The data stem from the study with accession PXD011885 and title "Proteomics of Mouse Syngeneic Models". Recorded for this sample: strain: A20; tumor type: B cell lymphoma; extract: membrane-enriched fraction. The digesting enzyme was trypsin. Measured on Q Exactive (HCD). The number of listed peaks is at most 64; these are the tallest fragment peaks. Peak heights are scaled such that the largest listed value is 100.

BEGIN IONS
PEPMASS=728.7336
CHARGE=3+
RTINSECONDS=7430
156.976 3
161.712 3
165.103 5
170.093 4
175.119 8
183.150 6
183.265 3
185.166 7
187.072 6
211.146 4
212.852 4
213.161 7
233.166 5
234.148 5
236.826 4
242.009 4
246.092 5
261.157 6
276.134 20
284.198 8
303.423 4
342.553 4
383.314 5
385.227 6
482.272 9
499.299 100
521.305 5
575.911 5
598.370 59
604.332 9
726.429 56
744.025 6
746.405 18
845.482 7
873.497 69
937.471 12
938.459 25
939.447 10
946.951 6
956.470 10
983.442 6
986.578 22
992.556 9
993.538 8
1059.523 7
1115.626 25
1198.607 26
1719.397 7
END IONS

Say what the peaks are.
175.119 -> y1, 185.166 -> a2, 213.161 -> b2, 276.134 -> FQ internal, 284.198 -> b3, 482.272 -> y4-NH3, 499.299 -> y4, 598.370 -> y5, 726.429 -> y6, 873.497 -> y7, 938.459 -> b10-H2O, 939.447 -> b10-NH3, 956.470 -> b10, 986.578 -> y8, 1115.626 -> y9, 1198.607 -> b12

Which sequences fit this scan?
VLALGNEDGSIEIFQVPNLR
Certainty: 99%